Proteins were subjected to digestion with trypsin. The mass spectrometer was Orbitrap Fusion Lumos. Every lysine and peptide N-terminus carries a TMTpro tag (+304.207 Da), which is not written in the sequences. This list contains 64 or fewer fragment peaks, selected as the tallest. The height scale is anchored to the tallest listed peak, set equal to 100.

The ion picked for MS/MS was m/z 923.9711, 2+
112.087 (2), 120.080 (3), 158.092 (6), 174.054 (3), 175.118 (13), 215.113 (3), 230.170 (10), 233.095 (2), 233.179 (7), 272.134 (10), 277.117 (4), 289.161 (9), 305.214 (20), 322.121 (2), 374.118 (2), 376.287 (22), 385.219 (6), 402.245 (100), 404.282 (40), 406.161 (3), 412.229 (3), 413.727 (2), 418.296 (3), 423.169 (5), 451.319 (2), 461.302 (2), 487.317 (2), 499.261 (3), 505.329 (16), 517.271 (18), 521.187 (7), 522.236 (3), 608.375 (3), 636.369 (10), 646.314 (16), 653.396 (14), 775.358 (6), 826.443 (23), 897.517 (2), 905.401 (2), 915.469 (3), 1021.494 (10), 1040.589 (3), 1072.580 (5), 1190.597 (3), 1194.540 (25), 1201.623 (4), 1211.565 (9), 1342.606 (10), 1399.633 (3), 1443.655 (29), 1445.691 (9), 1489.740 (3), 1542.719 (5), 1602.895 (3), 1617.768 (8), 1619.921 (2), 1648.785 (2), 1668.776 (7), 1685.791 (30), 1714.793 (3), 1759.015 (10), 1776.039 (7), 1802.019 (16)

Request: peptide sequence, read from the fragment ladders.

The neutral mass calculated from the precursor m/z 923.9711 and charge 2+ is 1845.928 Da.

y series, read from the C-terminus, starting from water plus a proton (19.018):
y1 175.118: +156.100 = R
y 289.161: +114.043 = tentatively N, or G + G
y 402.245: +113.084 = L/I
y 517.271: +115.026 = D
y 646.314: +129.043 = E
y 775.358: +129.044 = E
y 1021.494: +246.136 = a mass that would fit F + V
y 1211.565: +190.071 = W(+3.99)
y 1342.606: +131.041 = M
y 1443.655: +101.049 = T
From the last y ion to the intact peptide (MH+): 403.28 = V with the terminal +304.21

The b-ion series, read from the N-terminus, with a start of 1.007 (one proton):
b1 404.282: +403.275 = V with the terminal +304.21
b2 505.329: +101.047 = T
b3 636.369: +131.040 = M
b4 826.443: +190.074 = W(+3.99)
b6 1072.580: +246.137 = a mass that would fit F + V
b7 1201.623: +129.043 = E
b9 1445.691: +244.068 = a mass that would fit D + E

What the steps support is VTMW[+3.9949][gap 246.137]EEDL[gap 114.043]R; they leave the rest open. Each L may be isoleucine.

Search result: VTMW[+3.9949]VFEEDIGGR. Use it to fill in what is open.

246.137 Da is VF, whose residues add up to 246.137.
114.043 Da is GG, whose residues add up to 114.043.
The whole peptide comes to 1845.926 Da, against 1845.928 measured.

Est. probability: 90%
Fragment assignments: 112.087 Imm-R-NH3, 120.080 Imm-F, 158.092 y1-NH3, 175.118 y1, 215.113 y2-NH3, 233.095 internal TM, 272.134 y3-NH3, 277.117 internal FE, 289.161 y3, 305.214 tag ion, 322.121 internal MW[+3.9949], 374.118 internal EED, 376.287 a1, 385.219 y4-NH3, 402.245 y4, 404.282 b1, 406.161 internal FEE, 423.169 internal TMW[+3.9949], 487.317 b2-H2O, 499.261 y5-H2O, 505.329 b2, 517.271 y5, 521.187 internal FEED, 522.236 internal TMW[+3.9949]V, 608.375 a3, 636.369 b3, 646.314 y6, 775.358 y7, 826.443 b4, 905.401 y8-NH3, 1021.494 y9, 1072.580 b6, 1194.540 y10-NH3, 1201.623 b7, 1211.565 y10, 1342.606 y11, 1443.655 y12, 1445.691 b9